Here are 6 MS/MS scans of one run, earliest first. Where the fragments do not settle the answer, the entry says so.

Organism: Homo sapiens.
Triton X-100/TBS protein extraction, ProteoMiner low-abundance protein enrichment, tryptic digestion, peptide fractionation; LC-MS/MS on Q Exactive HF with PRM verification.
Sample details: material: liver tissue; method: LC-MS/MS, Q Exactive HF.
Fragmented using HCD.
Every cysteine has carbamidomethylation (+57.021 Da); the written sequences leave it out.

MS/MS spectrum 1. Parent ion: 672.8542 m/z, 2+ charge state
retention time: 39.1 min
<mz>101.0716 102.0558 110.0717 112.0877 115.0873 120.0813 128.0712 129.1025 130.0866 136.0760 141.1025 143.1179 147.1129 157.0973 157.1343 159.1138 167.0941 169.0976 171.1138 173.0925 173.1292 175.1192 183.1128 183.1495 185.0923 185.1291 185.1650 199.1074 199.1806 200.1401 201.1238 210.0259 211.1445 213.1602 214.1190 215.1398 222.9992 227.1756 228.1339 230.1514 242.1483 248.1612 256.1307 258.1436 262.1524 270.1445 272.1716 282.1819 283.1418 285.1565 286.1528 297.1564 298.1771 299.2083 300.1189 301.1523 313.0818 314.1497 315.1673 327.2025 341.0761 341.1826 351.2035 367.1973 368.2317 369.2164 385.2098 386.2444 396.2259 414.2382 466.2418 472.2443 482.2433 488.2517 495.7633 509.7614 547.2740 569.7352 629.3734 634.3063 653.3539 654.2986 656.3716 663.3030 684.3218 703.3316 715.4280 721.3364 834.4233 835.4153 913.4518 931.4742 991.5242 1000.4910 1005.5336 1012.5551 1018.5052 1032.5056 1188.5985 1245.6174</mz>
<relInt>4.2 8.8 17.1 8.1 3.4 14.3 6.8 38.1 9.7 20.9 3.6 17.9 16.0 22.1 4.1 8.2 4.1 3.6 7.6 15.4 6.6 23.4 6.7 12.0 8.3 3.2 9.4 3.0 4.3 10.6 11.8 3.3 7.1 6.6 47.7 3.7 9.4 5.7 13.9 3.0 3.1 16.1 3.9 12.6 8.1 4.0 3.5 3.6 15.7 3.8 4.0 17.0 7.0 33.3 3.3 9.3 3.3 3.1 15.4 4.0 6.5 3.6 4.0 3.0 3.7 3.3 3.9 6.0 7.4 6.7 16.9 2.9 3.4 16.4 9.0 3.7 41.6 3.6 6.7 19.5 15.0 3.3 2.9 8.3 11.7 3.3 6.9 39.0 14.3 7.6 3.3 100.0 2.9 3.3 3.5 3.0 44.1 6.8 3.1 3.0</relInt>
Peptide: VGGLSPLSSPSDTK - 99%
Precursor error: +0.4 ppm
Peak assignments: 129.10 a2, 130.09 y1-NH3, 143.12 GL-CO internal, 147.11 y1, 157.10 b2, 171.11 GL internal, 173.13 LS-CO internal, 183.11 LS-H2O internal, 183.15 PL-CO internal, 185.09 SP internal, 201.12 LS internal, 211.14 PL internal, 214.12 b3, 228.13 GGL internal, 230.15 y2-H2O, 248.16 y2, 258.14 GLS internal, 298.18 LSP internal, 299.21 a4, 300.12 PSD internal, 315.17 GGLS internal, 327.20 b4, 385.21 SPLS internal, 396.23 b5-H2O, 414.24 b5, 466.24 y9(2+), 509.76 y10(2+), 547.27 y5, 634.31 y6, 703.33 y7-H2O, 721.34 y7, 834.42 y8, 931.47 y9, 1000.49 y10-H2O, 1018.51 y10

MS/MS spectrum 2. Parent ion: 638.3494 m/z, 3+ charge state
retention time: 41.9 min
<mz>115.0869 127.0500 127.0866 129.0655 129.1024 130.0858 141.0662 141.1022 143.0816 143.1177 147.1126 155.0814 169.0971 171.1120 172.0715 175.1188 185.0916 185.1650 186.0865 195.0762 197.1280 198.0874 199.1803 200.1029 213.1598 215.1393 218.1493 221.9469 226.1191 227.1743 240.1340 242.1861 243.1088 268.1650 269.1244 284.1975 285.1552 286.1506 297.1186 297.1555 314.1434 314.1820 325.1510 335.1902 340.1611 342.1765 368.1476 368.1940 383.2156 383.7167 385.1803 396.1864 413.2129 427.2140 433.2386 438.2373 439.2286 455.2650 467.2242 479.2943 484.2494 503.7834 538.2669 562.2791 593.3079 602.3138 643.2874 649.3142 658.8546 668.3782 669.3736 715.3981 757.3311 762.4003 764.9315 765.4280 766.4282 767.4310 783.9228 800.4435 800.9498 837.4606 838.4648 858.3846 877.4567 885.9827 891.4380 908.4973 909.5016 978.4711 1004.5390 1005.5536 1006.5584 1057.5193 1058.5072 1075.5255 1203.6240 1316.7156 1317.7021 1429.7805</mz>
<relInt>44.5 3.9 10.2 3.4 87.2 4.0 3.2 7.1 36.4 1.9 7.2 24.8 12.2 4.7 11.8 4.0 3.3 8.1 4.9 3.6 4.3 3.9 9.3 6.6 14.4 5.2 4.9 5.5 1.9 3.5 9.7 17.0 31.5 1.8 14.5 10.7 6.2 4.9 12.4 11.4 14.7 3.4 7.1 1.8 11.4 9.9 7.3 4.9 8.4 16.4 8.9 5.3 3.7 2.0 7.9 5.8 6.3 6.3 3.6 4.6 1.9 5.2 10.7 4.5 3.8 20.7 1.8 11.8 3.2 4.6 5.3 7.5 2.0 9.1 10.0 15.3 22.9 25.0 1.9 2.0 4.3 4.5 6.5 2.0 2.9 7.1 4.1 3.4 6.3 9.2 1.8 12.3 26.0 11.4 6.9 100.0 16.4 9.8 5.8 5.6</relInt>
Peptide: AAGNAVIIKPSELSENTAK - 99%
Precursor error: -0.1 ppm
Peak assignments: 115.09 a2, 129.07 AG internal, 129.10 y1-H2O, 130.09 y1-NH3, 143.08 b2, 143.12 AV-CO internal, 147.11 y1, 171.11 AV internal, 172.07 GN internal, 185.09 PS internal, 185.17 VI-CO internal, 186.09 NA internal, 199.18 II-CO internal, 200.10 b3, 213.16 VI internal, 218.15 y2, 227.17 II internal, 242.19 IK internal, 243.11 AGN internal, 284.20 AVI internal, 285.16 NAV internal, 286.15 a4, 297.12 b4-NH3, 314.14 b4, 342.18 GNAV internal, 385.18 b5, 433.24 y4, 467.22 b6-NH3, 484.25 b6, 538.27 y10(2+), 562.28 y5, 593.31 y11-H2O(2+), 602.31 y11(2+), 649.31 y6, 658.85 y12(2+), 715.40 y13(2+), 762.40 y7, 764.93 y14(2+), 765.43 y14(2+) 13C, 800.44 y15(2+), 885.98 y17(2+), 891.44 y8, 978.47 y9, 1057.52 y10-H2O, 1058.51 y10-NH3, 1075.53 y10, 1203.62 y11, 1316.72 y12, 1429.78 y13

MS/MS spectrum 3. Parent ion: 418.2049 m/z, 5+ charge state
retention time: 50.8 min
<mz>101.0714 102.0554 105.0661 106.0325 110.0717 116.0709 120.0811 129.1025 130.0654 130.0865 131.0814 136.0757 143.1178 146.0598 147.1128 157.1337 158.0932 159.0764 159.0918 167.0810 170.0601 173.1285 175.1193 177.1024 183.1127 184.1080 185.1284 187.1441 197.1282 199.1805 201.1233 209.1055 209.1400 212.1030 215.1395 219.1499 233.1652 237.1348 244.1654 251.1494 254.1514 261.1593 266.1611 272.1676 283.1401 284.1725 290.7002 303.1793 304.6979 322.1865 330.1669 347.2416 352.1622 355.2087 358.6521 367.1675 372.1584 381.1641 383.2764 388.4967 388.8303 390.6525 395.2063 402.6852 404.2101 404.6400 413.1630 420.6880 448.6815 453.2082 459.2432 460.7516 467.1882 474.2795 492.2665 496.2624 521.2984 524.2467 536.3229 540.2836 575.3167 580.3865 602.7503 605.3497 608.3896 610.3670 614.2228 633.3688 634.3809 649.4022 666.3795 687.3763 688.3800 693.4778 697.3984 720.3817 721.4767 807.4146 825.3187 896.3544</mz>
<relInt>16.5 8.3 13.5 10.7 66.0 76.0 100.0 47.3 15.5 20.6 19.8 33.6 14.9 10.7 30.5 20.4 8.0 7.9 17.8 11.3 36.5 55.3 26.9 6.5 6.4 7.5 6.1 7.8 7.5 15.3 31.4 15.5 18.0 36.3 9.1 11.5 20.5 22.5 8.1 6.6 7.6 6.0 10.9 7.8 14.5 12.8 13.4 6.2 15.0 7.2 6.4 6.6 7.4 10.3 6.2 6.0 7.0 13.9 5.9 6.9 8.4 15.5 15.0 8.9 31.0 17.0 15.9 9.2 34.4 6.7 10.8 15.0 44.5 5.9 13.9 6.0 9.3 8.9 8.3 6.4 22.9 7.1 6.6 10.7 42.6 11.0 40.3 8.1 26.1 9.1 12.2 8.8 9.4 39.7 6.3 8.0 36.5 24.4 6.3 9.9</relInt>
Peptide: HVDDM(ox)PNALSALSDLHAHK - 99%
Precursor error: -1.0 ppm
Peak assignments: 110.07 imm. H, 129.10 y1-H2O, 130.09 y1-NH3, 147.11 y1, 209.14 a2, 237.13 b2, 266.16 y2-H2O, 283.14 PNA internal, 284.17 y2, 303.18 y5(2+), 322.19 LHA internal, 352.16 b3, 355.21 y3, 395.21 y7-H2O(2+), 404.21 y7(2+), 413.16 b7(2+), 448.68 b8(2+), 453.21 SDLH internal, 459.24 LHAH internal, 460.75 y8(2+), 467.19 b4, 492.27 y4, 605.35 y5, 614.22 b5, 720.38 y6, 807.41 y7, 825.32 b7, 896.35 b8

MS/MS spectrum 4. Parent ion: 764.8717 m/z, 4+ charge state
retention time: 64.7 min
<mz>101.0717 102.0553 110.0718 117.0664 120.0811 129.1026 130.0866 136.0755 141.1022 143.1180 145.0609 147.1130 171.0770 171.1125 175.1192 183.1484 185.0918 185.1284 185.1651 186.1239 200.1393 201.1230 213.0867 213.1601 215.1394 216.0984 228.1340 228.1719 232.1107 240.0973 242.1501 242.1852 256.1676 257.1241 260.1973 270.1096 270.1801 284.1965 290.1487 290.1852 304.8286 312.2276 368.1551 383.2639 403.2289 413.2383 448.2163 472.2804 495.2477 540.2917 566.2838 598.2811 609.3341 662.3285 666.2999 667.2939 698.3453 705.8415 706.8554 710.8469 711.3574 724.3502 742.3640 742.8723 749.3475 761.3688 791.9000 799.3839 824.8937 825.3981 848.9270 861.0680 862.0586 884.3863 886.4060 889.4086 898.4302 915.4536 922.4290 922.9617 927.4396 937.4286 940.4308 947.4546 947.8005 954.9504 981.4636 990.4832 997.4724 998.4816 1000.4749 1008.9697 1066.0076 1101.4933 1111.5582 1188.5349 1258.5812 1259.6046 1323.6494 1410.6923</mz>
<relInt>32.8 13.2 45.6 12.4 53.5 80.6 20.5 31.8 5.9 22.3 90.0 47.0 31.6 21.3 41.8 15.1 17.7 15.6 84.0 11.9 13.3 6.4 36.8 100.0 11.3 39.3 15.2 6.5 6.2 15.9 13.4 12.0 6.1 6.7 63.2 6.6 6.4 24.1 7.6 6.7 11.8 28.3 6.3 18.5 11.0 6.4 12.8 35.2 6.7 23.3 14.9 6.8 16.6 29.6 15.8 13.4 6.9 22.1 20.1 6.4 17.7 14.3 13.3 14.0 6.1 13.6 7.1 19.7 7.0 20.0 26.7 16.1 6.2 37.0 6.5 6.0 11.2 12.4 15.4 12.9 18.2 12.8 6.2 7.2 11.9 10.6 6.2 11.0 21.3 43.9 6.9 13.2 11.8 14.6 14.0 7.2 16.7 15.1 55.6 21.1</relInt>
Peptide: SGAPDGTLN(deam)IIHGQHEAVNFICDHPDIK - 75%; alternatively SGAPDGTLNIIHGQHEAVNFICDHPDIK as its M+1 isotope - 20%
Peak assignments for the first candidate: 101.07 imm. Q, 102.06 imm. E, 110.07 imm. H, 117.07 a2, 120.08 imm. F, 129.10 y1-H2O, 130.09 y1-NH3, 145.06 b2, 147.11 y1, 216.10 b3, 242.19 y2-H2O, 260.20 y2, 270.11 PDG internal, 472.28 y4, 609.33 y5, 705.84 y12-H2O(2+), 724.35 y6, 884.39 y7, 915.45 y24(3+), 927.44 b10, 940.43 y16(2+), 947.80 y25(3+), 990.48 y27(3+), 997.47 y8, 1000.47 y17-NH3(2+), 1008.97 y17(2+), 1258.58 y10, 1410.69 y12-H2O

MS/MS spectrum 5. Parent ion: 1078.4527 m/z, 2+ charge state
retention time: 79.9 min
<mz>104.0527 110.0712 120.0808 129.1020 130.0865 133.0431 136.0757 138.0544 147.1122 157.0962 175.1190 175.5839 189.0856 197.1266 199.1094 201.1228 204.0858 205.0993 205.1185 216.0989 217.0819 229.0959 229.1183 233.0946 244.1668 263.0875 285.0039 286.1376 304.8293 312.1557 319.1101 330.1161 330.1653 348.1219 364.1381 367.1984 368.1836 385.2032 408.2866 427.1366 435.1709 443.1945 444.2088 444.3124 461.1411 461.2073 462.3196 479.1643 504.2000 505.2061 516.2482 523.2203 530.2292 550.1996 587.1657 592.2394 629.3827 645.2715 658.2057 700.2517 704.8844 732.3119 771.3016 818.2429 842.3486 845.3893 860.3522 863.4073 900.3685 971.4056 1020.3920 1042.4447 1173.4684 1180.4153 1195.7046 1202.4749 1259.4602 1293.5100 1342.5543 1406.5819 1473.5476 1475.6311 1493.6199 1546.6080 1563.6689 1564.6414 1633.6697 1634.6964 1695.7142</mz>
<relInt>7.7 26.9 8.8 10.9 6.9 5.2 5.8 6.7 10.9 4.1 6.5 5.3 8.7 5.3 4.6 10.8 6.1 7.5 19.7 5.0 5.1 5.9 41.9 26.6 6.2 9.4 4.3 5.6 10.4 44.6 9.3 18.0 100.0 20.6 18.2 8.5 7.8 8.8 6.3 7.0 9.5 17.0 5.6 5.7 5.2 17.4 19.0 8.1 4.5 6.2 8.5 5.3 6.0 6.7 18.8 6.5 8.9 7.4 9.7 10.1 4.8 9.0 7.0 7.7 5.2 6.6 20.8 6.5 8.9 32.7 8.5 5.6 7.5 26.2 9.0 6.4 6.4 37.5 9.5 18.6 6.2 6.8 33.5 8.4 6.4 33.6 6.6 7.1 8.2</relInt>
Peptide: LDTMMASLLCCHEACGTSV - 99%
Precursor error: +1.5 ppm
Peak assignments: 104.05 imm. M, 110.07 imm. H, 133.04 imm. C(cam), 189.09 TS internal, 201.12 a2, 205.10 TM-CO internal, 205.12 y2, 217.08 DT internal, 229.12 b2, 233.09 TM internal, 263.09 MM internal, 312.16 b3-H2O, 319.11 CGT internal, 330.17 b3, 348.12 DTM internal, 364.14 TMM internal, 427.14 CHE internal, 435.17 TMMA internal, 443.19 b4-H2O, 461.21 b4, 479.16 DTMM internal, 505.21 y5-H2O, 523.22 y5, 592.24 b5, 645.27 b6-H2O, 732.31 b7-H2O, 842.35 y8-H2O, 845.39 b8-H2O, 860.35 y8, 863.41 b8, 1020.39 y9, 1180.42 y10, 1293.51 y11, 1406.58 y12, 1475.63 y13-H2O, 1493.62 y13, 1564.64 y14, 1633.67 b14, 1695.71 y15

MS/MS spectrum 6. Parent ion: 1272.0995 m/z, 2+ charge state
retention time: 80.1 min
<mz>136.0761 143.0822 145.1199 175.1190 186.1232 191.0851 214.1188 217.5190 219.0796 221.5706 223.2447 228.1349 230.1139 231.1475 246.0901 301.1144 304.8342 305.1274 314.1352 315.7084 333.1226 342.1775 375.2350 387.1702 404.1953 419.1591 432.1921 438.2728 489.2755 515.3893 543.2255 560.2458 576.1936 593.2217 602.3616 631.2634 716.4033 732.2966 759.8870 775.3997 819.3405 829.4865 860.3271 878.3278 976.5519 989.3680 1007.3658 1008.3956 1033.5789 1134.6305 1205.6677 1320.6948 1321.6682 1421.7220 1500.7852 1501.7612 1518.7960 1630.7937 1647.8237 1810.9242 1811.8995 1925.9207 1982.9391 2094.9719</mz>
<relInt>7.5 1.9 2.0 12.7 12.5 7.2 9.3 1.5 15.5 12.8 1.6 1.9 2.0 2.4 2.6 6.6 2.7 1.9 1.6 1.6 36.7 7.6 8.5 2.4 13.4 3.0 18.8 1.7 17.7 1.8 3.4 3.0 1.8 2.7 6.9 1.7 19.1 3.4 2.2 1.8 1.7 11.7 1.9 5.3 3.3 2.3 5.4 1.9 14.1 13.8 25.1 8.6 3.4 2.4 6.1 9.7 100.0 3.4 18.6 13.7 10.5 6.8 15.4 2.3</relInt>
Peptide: SMNVQGDYEPTDATGFININSLR as its M+1 isotope - 90%
Peak assignments: 136.08 imm. Y, 175.12 y1, 186.12 NV-CO internal, 191.09 a2, 214.12 NV internal, 219.08 b2, 228.13 VQ internal, 230.11 ATG internal, 246.09 MN internal, 301.11 QGD internal, 305.13 a3, 314.14 PTD internal, 333.12 b3, 342.18 NVQ internal, 375.24 y3, 404.20 a4, 432.19 b4, 489.28 y4, 543.23 b5-NH3, 560.25 b5, 602.36 y5, 716.40 y6, 732.30 b7, 759.89 y14(2+), 829.49 y7, 878.33 b8-NH3, 976.55 y8, 1007.37 b9-NH3, 1033.58 y9, 1134.63 y10, 1205.67 y11, 1320.69 y12, 1421.72 y13, 1500.79 y14-H2O, 1501.76 y14-NH3, 1518.80 y14, 1630.79 y15-NH3, 1647.82 y15, 1810.92 y16, 1925.92 y17, 1982.94 y18